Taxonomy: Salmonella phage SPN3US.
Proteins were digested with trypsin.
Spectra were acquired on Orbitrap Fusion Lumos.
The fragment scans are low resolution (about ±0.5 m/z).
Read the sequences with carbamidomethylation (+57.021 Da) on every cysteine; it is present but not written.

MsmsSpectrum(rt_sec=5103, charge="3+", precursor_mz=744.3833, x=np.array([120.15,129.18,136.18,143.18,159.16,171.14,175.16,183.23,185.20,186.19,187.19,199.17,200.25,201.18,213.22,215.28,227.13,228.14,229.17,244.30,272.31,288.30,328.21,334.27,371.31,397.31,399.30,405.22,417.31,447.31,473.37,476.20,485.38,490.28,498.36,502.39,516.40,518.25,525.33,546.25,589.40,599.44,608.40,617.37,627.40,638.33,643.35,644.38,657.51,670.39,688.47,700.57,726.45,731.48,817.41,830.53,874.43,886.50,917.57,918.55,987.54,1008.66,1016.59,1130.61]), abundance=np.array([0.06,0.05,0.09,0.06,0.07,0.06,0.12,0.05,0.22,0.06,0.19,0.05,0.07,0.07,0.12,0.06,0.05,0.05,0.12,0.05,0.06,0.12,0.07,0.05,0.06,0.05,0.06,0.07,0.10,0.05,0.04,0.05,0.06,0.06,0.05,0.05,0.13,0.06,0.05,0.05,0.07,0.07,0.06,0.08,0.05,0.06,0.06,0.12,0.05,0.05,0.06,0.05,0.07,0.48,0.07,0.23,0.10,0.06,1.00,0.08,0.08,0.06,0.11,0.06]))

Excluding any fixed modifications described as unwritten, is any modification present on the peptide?
Affirmative: dioxidation on W4.

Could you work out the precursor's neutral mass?
By the relation M = (m/z − 1.00728) × 3, M is 2230.128 Da.

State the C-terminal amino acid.
R = arginine.

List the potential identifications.
VLDW(diox)AAEGLNNVSVSQVELR (strong)

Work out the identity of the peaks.
y8 (917.57) | y6 (731.48) | y7 (830.53) | a2 (185.20) | y4 (516.40) | y2 (288.30) | y5 (644.38) | b2 (213.22) | y1 (175.16) | y9 (1016.59) | b8 (874.43) | y3 (417.31) | y8 isotope (918.55) | b9 (987.54) | b5 (617.37) | b3 (328.21) | b7 (817.41) | y3-H2O (399.30) | b11++ (608.40) | y10 (1130.61) | b6 (688.47) | y5-NH3 (627.40) | y4-H2O (498.36) | b4 (546.25)